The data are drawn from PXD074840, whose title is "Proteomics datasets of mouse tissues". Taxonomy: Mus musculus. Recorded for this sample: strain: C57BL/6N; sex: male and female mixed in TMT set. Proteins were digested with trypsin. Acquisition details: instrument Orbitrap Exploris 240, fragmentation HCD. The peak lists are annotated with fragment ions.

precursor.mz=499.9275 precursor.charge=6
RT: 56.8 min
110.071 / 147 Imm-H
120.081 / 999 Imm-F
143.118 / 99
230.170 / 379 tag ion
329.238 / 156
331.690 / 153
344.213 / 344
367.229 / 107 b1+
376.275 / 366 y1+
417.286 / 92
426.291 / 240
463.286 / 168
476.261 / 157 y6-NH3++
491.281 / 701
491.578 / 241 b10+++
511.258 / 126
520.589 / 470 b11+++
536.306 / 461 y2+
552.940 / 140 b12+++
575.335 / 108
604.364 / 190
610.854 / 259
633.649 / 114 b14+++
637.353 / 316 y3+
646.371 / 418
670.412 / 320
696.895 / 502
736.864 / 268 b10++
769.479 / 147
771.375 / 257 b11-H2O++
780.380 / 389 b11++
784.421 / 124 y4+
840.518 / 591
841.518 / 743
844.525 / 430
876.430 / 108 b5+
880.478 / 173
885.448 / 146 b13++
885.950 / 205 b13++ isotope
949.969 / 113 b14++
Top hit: (tmt)-HWHADLRPDDSPLEAGLAFTC(cam)K(tmt) - 99%
Molecular formula: C128[13C]8H206N34[15N]2O38S
Precursor mass error: -0.3 ppm
Explained intensity: 48%
Cleavages seen: 11 of 21
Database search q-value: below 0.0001
Species: Mus musculus
Residues the ladder does not order: W2-D5, L6-D10, A15-A18